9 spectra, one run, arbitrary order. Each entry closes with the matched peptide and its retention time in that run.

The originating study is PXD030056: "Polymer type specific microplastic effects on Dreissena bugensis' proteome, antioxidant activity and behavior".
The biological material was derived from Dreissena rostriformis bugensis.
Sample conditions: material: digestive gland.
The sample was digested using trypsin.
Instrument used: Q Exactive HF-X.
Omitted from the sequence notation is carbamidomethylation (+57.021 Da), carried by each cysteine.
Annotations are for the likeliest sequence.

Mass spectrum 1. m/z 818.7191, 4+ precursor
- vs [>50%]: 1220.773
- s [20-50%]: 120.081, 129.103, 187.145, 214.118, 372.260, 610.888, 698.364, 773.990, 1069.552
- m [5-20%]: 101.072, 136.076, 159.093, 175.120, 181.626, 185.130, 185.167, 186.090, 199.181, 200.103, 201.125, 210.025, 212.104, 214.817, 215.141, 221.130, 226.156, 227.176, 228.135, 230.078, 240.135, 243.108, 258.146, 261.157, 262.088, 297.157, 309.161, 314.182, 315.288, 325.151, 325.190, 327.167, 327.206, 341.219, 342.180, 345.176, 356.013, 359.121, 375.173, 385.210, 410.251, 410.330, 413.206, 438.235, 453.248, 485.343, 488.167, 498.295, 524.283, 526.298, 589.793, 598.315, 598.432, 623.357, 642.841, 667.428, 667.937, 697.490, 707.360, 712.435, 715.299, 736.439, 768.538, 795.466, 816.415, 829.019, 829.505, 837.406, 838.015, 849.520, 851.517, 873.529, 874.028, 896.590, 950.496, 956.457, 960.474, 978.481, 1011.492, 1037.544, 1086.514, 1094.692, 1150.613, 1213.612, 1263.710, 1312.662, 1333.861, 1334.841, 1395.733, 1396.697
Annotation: 101.072 immonium Q | 129.103 y(1)-H2O | 185.130 int(IA) | 187.145 int(TI-CO) | 199.181 int(LL-CO) | 200.103 int(AQ) | 201.125 int(LS) | 212.104 int(PN) | 214.118 int(GGV) | 215.141 int(TI) | 226.156 int(PK) | 227.176 int(LL) | 228.135 int(LN) | 230.078 b(2) | 240.135 int(LSG-H2O) | 243.108 int(QGG) | 258.146 int(LSG) | 325.190 int(LPN) | 345.176 int(SGVT) | 359.121 b(3) | 372.260 y(3) | 453.248 int(PNIQ) | 485.343 y(4) | 488.167 b(4) | 524.283 int(PNIQA) | 598.432 y(5) | 610.888 y(11) 2+ | 667.428 y(12) 2+ | 697.490 y(6) | 698.364 b(13)-H2O 2+ | 707.360 b(13) 2+ | 715.299 b(6) | 768.538 y(7) | 773.990 y(15) 2+ | 829.505 y(16)-NH3 2+ | 838.015 y(16) 2+ | 873.529 y(17) 2+ | 874.028 y(17) 2+ iso1 | 896.590 y(8) | 956.457 b(8) | 1069.552 b(9) | 1213.612 b(11) | 1220.773 y(11) | 1312.662 b(12) | 1333.861 y(12) | 1395.733 b(13)-H2O | 1396.697 b(13)-NH3
Call: NDEELNKLLSGVTIAQGGVLPNIQAVLLPKK (secure)
Eluted at 163.0 min

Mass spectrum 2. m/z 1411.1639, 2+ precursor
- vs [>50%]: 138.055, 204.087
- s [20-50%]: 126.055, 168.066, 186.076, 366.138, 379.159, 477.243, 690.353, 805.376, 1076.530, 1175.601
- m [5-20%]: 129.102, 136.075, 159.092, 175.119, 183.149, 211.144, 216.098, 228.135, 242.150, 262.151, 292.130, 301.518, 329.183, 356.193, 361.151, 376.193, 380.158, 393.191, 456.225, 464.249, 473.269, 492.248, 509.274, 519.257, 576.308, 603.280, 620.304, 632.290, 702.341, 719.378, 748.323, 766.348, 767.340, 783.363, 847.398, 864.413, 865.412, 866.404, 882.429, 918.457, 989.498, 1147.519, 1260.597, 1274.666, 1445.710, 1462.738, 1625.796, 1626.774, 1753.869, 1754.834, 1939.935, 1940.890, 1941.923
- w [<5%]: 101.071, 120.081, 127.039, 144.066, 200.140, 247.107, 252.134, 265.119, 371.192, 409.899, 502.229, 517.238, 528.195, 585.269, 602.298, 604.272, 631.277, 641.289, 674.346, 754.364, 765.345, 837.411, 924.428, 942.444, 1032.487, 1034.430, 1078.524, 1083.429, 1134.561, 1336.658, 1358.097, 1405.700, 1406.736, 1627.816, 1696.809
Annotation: 101.071 immonium Q | 136.075 immonium Y | 175.119 y(1) | 200.140 int(NL-CO) | 216.098 int(TN) | 228.135 int(NL) | 242.150 int(LQ) | 247.107 b(2)-H2O | 262.151 y(2) | 265.119 b(2) | 292.130 int(QY) | 329.183 int(TNL) | 356.193 int(NLQ) | 361.151 b(3)-H2O | 376.193 y(3) | 379.159 b(3) | 464.249 a(4) | 477.243 y(4) | 492.248 b(4) | 519.257 int(NLQY) | 576.308 y(5) | 602.298 b(5)-H2O | 603.280 b(5)-NH3 | 620.304 b(5) | 690.353 y(6) | 765.345 b(6)-H2O | 766.348 b(6)-NH3 | 783.363 b(6) | 805.376 y(7) | 864.413 b(7)-H2O | 865.412 b(7)-NH3 | 882.429 b(7) | 918.457 y(8) | 989.498 y(9) | 1076.530 y(10) | 1175.601 y(11) | 1274.666 y(12) | 1405.700 y(13) | 1445.710 y(14)-NH3 | 1462.738 y(14) | 1625.796 y(15) | 1696.809 y(16) | 1753.869 y(17) | 1939.935 y(19)
Call: YTNLQYVGEGAYGMVVSALDNVTNSR (probable)
Eluted at 179.6 min

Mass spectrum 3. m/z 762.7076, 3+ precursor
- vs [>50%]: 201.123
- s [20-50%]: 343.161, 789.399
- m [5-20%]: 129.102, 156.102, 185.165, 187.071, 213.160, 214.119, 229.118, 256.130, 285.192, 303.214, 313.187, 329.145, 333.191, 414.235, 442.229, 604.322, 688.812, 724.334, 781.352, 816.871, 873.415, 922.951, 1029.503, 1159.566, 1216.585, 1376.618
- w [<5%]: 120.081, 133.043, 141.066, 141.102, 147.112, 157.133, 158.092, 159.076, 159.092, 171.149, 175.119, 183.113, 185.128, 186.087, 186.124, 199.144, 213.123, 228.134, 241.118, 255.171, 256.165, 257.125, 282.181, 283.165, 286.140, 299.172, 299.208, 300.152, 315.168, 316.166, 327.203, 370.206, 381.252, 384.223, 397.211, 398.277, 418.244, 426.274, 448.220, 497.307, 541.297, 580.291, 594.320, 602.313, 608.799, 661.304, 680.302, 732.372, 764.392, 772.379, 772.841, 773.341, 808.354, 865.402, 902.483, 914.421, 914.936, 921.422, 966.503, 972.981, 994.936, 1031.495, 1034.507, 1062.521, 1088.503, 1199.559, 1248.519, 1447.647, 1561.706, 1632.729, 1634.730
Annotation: 129.102 y(1)-H2O | 133.043 immonium C(cam) | 147.112 y(1) | 157.133 int(LA-CO) | 158.092 int(AN-CO) | 159.092 immonium W | 171.149 int(VV-CO) | 185.128 int(LA) | 185.165 int(VL-CO) | 186.087 int(AN) | 199.144 int(VV) | 201.123 a(2) | 213.160 int(VL) | 214.119 int(GGV) | 228.134 int(IGG) | 229.118 b(2) | 256.165 int(GVV) | 257.125 int(ANA) | 286.140 b(3) | 299.172 int(LAN) | 303.214 y(2) | 313.187 int(GGVV) | 315.168 a(4) | 327.203 int(IGGV) | 343.161 b(4) | 370.206 int(LANA) | 414.235 a(5) | 418.244 y(3) | 442.229 b(5) | 541.297 b(6) | 580.291 y(9) 2+ | 604.322 y(4) | 608.799 y(10) 2+ | 680.302 y(11)-NH3 2+ | 688.812 y(11) 2+ | 724.334 y(12) 2+ | 732.372 y(5) | 772.379 y(6)-NH3 | 772.841 y(13)-NH3 2+ | 773.341 y(13)-NH3 2+ iso1 | 781.352 y(13) 2+ | 789.399 y(6) | 808.354 y(14)-NH3 2+ | 816.871 y(14) 2+ | 873.415 y(15) 2+ | 902.483 y(7) | 922.951 y(16) 2+ | 1029.503 y(19) 2+ | 1062.521 y(8) | 1159.566 y(9) | 1199.559 y(10)-NH3 | 1216.585 y(10) | 1376.618 y(11) | 1447.647 y(12) | 1561.706 y(13) | 1632.729 y(14)
Call: DIGGVVLANACGPCIGQWDRK (secure)
Eluted at 111.8 min

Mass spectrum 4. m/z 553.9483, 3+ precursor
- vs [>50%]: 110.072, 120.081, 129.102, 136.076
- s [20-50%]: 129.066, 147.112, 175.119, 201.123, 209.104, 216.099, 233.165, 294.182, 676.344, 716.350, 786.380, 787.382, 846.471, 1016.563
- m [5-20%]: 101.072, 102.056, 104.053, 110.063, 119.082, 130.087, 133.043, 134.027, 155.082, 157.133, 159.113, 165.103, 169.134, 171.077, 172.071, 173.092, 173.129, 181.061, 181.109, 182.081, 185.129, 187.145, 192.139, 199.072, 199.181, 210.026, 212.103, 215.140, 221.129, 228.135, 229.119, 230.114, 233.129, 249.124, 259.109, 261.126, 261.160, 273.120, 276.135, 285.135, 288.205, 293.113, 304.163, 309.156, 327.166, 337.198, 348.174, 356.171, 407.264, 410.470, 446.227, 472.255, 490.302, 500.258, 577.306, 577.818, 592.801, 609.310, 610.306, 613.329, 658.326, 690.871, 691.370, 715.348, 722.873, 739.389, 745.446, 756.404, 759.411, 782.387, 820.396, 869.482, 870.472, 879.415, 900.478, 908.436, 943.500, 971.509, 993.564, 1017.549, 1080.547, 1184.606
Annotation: 102.056 immonium E | 104.053 immonium M | 110.072 immonium H | 120.081 immonium F | 129.102 y(1)-H2O | 130.087 y(1)-NH3 | 147.112 y(1) | 199.072 b(2)-NH3 | 216.099 b(2) | 228.135 int(GVA) | 273.120 b(3) | 294.182 y(2) | 356.171 int(AHF) | 407.264 y(3) | 490.302 y(4)-CH4SO | 609.310 y(9) 2+ | 690.871 y(12)-CH4SO 2+ | 691.370 y(5) | 722.873 y(12) 2+ | 756.404 y(6)-CH4SO | 820.396 y(6) | 869.482 y(7)-CH4SO | 1080.547 y(8)
Call: TNGVAHFLEHM(ox)IFK (secure)
Eluted at 85.0 min

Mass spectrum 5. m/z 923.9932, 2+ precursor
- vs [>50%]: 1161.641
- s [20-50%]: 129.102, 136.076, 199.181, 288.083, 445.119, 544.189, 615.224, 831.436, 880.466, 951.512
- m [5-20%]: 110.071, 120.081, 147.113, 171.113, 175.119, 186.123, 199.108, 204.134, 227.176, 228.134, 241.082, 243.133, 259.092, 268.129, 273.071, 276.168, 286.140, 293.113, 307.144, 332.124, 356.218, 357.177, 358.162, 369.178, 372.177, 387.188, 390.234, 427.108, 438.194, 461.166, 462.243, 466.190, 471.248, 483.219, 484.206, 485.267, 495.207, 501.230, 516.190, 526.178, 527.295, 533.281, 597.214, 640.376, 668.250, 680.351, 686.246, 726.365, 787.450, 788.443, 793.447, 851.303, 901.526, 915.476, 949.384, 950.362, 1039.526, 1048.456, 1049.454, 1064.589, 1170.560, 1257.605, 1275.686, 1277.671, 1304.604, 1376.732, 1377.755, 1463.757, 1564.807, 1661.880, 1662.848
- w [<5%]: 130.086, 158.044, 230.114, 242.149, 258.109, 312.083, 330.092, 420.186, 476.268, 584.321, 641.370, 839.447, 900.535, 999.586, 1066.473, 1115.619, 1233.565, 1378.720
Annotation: 120.081 immonium F | 175.119 y(1) | 186.123 b(2) | 268.129 int(PTS-H2O) | 276.168 y(2) | 286.140 int(PTS) | 387.188 int(PTST) | 462.243 y(3) | 501.230 int(PTSTN) | 533.281 y(4) | 584.321 b(12) 2+ | 680.351 y(5) | 831.436 y(15) 2+ | 880.466 y(7) | 915.476 precursor-NH3 2+ | 951.512 y(8) | 1064.589 y(9) | 1161.641 y(10) | 1275.686 y(11) | 1376.732 y(12) | 1463.757 y(13) | 1564.807 y(14)
Call: GKPTSTNPIASIFAWTR (secure)
Eluted at 126.2 min

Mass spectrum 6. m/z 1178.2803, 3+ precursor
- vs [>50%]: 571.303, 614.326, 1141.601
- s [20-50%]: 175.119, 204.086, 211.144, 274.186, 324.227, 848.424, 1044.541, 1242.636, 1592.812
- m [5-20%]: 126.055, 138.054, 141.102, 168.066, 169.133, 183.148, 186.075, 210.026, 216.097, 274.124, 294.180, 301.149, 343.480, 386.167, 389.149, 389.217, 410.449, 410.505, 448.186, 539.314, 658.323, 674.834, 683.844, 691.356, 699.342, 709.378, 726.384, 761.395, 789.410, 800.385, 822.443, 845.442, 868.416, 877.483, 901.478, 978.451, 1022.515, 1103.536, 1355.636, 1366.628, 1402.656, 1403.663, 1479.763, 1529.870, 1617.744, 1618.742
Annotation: 175.119 y(1) | 183.148 int(PI-CO) | 211.144 int(PI) | 216.097 int(SQ) | 274.186 y(2) | 294.180 int(PPV) | 301.149 b(3) | 324.227 int(PII) | 389.217 y(3) | 448.186 b(4) | 571.303 y(10) 2+ | 614.326 y(5) | 658.323 b(6) | 674.834 b(14)-H2O 2+ | 683.844 b(14) 2+ | 761.395 y(6) | 800.385 y(14)-H2O 2+ | 845.442 b(17) 2+ | 848.424 y(7) | 868.416 b(9)-NH3 | 1022.515 b(10) | 1044.541 y(9) | 1141.601 y(10) | 1242.636 y(11) | 1479.763 b(15)
Call: SVNM(ox)PIIGGHSGVTIIPLISQCTPPVSFPQDVR (secure)
Eluted at 141.0 min

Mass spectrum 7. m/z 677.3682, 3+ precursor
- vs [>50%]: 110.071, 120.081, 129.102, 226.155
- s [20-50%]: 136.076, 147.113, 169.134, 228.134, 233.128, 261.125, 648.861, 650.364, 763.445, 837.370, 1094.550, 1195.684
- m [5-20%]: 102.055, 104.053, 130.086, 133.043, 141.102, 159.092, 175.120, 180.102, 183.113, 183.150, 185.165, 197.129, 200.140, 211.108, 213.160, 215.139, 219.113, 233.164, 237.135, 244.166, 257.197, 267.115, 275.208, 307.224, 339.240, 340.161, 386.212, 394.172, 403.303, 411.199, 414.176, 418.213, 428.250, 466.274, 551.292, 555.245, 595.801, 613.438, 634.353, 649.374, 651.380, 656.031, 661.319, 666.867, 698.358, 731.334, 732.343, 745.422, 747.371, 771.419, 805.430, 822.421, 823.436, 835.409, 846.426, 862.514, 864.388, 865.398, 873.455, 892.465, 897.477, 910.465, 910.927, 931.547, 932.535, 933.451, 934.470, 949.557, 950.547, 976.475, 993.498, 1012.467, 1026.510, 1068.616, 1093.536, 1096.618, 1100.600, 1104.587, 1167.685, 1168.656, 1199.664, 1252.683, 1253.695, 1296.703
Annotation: 102.055 immonium E | 104.053 immonium M | 110.071 immonium H | 120.081 immonium F | 129.102 y(1)-H2O | 130.086 y(1)-NH3 | 141.102 a(2) | 147.113 y(1) | 257.197 y(2)-H2O | 275.208 y(2) | 386.212 y(6)-CH4SO 2+ | 414.176 int(HFE) | 418.213 y(6) 2+ | 466.274 b(9)-H2O 2+ | 551.292 y(4) | 634.353 y(5)-CH4SO | 650.364 b(6) | 666.867 b(12) 2+ | 698.358 y(5) | 745.422 b(7)-H2O | 763.445 b(7) | 771.419 y(6)-CH4SO | 835.409 y(6) | 862.514 b(8) | 931.547 b(9)-H2O | 932.535 b(9)-NH3 | 934.470 y(7) | 949.557 b(9) | 1068.616 a(10) | 1096.618 b(10) | 1104.587 y(9)-CH4SO | 1167.685 a(11) | 1195.684 b(11)
Call: APIRPDIVSFVHFEM(ox)KK (secure)
Eluted at 86.6 min

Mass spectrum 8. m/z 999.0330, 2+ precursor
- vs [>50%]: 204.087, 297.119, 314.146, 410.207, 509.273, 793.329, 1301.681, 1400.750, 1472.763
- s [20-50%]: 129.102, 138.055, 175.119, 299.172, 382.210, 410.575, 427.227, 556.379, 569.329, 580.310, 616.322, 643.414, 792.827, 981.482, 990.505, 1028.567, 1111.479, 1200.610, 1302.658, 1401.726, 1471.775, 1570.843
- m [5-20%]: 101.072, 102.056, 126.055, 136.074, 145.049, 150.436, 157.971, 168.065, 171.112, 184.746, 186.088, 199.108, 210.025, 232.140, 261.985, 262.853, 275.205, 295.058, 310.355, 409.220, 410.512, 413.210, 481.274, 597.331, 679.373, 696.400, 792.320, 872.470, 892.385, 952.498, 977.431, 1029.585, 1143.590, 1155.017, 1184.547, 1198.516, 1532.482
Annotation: 101.072 a(1) | 129.102 y(1)-H2O | 171.112 int(VA) | 186.088 b(2) | 275.205 y(2) | 297.119 b(3)-NH3 | 299.172 int(GQI) | 314.146 b(3) | 409.220 b(4)-H2O | 410.207 b(4)-NH3 | 427.227 b(4) | 509.273 b(5)-NH3 | 556.379 y(5) | 580.310 b(6)-NH3 | 597.331 b(6) | 643.414 y(6) | 679.373 b(7)-NH3 | 696.400 b(7) | 872.470 y(8) | 990.505 precursor-NH3 2+ | 1028.567 y(10) | 1143.590 y(11) | 1200.610 y(12) | 1301.681 y(13) | 1400.750 y(14) | 1471.775 y(15) | 1570.843 y(16)
Call: QGQIVAVTGDGVNDSPALKK (secure)
Eluted at 67.7 min

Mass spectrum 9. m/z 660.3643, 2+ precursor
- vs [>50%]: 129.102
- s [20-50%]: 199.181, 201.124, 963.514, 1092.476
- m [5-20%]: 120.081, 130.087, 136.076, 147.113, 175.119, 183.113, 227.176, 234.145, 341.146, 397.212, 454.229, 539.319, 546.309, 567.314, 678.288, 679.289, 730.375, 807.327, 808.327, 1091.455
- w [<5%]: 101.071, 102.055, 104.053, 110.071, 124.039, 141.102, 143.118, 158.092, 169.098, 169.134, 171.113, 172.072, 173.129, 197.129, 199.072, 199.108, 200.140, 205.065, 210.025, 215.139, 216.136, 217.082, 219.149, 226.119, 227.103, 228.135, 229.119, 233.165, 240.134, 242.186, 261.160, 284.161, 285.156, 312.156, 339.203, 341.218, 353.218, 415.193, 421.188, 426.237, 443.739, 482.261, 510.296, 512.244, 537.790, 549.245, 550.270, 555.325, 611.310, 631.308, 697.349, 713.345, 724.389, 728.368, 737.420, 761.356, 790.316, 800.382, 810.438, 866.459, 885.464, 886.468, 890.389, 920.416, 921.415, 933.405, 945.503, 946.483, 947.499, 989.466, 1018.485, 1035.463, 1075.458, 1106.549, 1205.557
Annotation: 102.055 immonium E | 129.102 y(1)-H2O | 130.087 y(1)-NH3 | 136.076 immonium Y | 147.113 y(1) | 201.124 a(2) | 216.136 y(2)-H2O | 229.119 b(2) | 234.145 y(2) | 339.203 b(3)-H2O | 341.146 int(PEN) | 341.218 int(NLL) | 397.212 y(3) | 454.229 int(PENL) | 482.261 y(8) 2+ | 510.296 y(4) | 537.790 y(9)-NH3 2+ | 546.309 y(9) 2+ | 567.314 int(PENLL) | 697.349 b(6) | 730.375 int(PENLLY) | 737.420 y(6) | 810.438 b(7) | 866.459 y(7) | 945.503 y(8)-H2O | 946.483 y(8)-NH3 | 963.514 y(8)
Call: DLKPENLLYSK (secure)
Probable co-eluting peptide: LIGNLEEQMDR, charge 2, m/z 659.33; its peaks: 175.119 y(1) | 227.176 b(2) | 421.188 y(3) | 549.245 y(4) | 678.288 y(5) | 807.327 y(6) | 920.416 y(7)
Eluted at 80.6 min